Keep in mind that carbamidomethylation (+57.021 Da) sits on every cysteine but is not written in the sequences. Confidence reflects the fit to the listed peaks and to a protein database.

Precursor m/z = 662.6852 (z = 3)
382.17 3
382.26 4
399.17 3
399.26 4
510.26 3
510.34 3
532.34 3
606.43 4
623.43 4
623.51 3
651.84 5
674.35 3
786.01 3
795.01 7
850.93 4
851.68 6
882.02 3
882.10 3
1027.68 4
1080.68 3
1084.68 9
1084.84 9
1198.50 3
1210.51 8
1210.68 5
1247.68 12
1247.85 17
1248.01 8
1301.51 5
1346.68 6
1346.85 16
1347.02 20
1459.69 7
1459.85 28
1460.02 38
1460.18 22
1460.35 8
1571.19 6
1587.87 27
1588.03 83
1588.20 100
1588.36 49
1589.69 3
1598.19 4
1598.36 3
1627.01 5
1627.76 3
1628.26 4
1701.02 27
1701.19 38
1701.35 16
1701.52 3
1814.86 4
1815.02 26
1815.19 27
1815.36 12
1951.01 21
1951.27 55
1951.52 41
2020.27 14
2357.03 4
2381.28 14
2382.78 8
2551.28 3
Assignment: GNNIQIVYGGEQEAIKPR (90%)
Modified residues: none
Precursor mass error: +0.4 ppm
Matched intensity: 30%
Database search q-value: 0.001
Measured neutral mass: 1985.034 Da
Fragment annotation: 1027.68 y_9 | 1084.68 y_10 | 1247.85 y_11 | 1347.02 y_12 | 674.35 y_12++ | 1460.02 y_13 | 1588.20 y_14 | 1701.19 y_15 | 1815.19 y_16 | 399.26 b_4 | 510.34 b_5-NH3 | 623.43 b_6-NH3

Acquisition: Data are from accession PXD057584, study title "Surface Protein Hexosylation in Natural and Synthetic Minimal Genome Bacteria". The study's record names Mycoplasmoides genitalium G37 and Mycoplasma mycoides subsp. capri str. GM12. Recorded for this sample: strain: JCVI-Syn3A; material: membrane-enriched cell fraction; genotype: synthetic minimal genome; medium: SP4 medium with 3 mg/mL maltose; time: stationary phase; extract: trypsin/Lys-C digest, C18 cleanup. Peptides were generated by digestion with trypsin. Run on LTQ Orbitrap Velos Pro. Fragment m/z values are accurate only to about 0.5.